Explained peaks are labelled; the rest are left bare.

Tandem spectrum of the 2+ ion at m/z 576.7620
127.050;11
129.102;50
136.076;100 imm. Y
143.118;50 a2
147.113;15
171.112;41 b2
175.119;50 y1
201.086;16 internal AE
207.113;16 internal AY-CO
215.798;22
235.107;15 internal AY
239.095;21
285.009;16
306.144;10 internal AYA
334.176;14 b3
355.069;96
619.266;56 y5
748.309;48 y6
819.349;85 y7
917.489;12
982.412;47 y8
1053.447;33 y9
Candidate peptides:
1. VAYAEGEEER (firm)
Formula: C48H73N13O20
Calculated monoisotopic mass: 1151.5095 Da
Error: -0.0 ppm
Explained intensity: 71%
Backbone bonds with an ion: 6 of 9
Order taken from the database: G6-E9

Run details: The proteins had been digested by trypsin. The instrument was Q Exactive HF.